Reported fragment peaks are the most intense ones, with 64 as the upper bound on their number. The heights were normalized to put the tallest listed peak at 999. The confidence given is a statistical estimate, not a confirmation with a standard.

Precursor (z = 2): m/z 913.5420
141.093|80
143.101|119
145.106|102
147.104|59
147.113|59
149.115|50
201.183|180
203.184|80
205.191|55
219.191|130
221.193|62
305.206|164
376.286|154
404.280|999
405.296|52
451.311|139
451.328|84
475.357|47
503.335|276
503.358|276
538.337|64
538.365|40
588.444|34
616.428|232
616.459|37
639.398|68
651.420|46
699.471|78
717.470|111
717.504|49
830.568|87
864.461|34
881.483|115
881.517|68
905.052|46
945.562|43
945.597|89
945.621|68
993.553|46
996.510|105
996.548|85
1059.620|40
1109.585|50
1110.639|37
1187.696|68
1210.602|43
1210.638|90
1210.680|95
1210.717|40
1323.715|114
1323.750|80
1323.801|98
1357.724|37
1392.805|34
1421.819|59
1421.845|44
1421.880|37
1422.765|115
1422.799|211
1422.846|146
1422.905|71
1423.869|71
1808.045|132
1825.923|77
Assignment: (+304.21)-VVLTIDNQTSK(+304.21)
Assignment confidence: 0.99
Molecular formula: C66[13C]14H140N20[15N]2O25 | Error: -4.2 ppm | Intensity explained: 49% | Cleavages seen: 10 of 10 | Observed mass: 1825.069 Da | Residues whose order the peaks leave open: none
Peaks accounted for:
b1	404.280
b2	503.358
b3	616.428
y10	1422.799
a1	376.286
y1	451.311
y5	881.483
b4	717.470
y6	996.510
y8	1210.638
b6	945.597
b5	830.568
y9	1323.750
b4-H2O	699.471
y3	639.398
b8	1187.696
y2	538.337
y7	1109.585
a2	475.357
b7	1059.620
y5-NH3	864.461
a3	588.444

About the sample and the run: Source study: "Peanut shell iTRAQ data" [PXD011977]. Material from Arachis hypogaea was analysed. Sample conditions: run type: fraction series; material: shell; extract: high-pH reversed-phase peptide fraction; itraq channels: mixed treatment conditions. The proteins had been digested by trypsin. The peptides were measured on TripleTOF 5600.